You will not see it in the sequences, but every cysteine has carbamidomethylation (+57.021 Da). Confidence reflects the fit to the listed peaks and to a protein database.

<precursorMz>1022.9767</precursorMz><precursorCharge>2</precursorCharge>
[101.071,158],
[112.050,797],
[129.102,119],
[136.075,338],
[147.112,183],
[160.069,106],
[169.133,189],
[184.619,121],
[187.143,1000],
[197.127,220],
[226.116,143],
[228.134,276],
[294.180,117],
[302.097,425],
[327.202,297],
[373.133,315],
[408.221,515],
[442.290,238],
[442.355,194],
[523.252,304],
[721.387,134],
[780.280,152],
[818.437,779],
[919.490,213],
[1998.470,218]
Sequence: TLDGEAYNFDTPVVDNFK (probable)
Mods: none | Error: -1.8 ppm | Intensity explained: 62% | Cleavages seen: 7 of 17 | Protein match: Endonuclease/exonuclease/phosphatase domain-containing protein (HMPREF9195_00879, A0AA87NV39) | Observed mass: 2043.939 Da | Order not shown by the fragments: T1-D10
Explained peaks:
[101.071,158] unassigned,
[112.050,797] unassigned,
[129.102,119] y1-H2O+,
[136.075,338] immonium Y,
[147.112,183] y1+,
[160.069,106] unassigned,
[169.133,189] unassigned,
[184.619,121] unassigned,
[187.143,1000] a2+,
[197.127,220] b2-H2O+,
[226.116,143] unassigned,
[228.134,276] unassigned,
[294.180,117] y2+,
[302.097,425] DGE internal,
[327.202,297] unassigned,
[373.133,315] DGEA internal,
[408.221,515] y3+,
[442.290,238] unassigned,
[442.355,194] unassigned,
[523.252,304] y4+,
[721.387,134] y6+,
[780.280,152] unassigned,
[818.437,779] y7+,
[919.490,213] y8+,
[1998.470,218] unassigned

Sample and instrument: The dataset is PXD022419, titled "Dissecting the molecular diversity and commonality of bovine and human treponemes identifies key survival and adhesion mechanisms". Sample details: material: cell pellet. enzyme=trypsin. Instrument | Q Exactive.